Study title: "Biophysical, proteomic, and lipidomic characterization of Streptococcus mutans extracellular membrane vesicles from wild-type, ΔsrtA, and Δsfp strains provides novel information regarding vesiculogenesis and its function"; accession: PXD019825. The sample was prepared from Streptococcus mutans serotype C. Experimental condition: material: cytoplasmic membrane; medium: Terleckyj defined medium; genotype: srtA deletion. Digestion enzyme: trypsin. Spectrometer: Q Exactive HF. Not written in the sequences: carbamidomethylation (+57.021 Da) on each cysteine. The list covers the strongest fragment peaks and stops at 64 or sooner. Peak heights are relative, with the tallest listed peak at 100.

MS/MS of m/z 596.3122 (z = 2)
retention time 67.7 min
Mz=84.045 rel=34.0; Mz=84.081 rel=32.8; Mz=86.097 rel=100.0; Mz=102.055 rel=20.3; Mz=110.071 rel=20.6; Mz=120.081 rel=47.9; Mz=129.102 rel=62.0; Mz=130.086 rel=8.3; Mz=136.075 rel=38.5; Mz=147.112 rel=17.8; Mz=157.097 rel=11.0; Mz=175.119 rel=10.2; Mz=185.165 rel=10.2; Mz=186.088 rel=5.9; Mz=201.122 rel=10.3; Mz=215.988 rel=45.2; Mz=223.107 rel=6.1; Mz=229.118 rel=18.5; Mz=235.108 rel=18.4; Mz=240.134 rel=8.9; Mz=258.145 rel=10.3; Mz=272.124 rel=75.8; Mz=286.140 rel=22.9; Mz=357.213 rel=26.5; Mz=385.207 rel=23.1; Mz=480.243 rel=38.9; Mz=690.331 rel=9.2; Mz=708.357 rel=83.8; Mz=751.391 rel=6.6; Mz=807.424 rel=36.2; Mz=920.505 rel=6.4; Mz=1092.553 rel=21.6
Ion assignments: y1+ +K 147.112, y4+ +GFE 480.243, y6+ +LD 708.357, y7+ +V 807.424, y8+ +L 920.505, y10+ +GD 1092.553, b2+ +VG 157.097, b3+ +D 272.124, b4+ +L 385.207, y1-NH3+ 130.086, y2-H2O+ 258.145, b8-H2O+ 751.391, a2+ 129.102, a4+ 357.213, internal DL-CO 201.122, internal DL 229.118, internal GDL 286.140, immonium E-H2O 84.045, immonium K-NH3 84.081, immonium L/I 86.097, immonium E 102.055, immonium F 120.081
Interpretation: VGDLVLDGFEK, 90%
Theoretical neutral mass: 1190.6183 Da
Precursor mass error: -7.1 ppm
Matched intensity: 80%
Bond coverage: 7 of 10
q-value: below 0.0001
Organism: Streptococcus mutans
Residues whose order the peaks leave open: L6-D7, G8-E10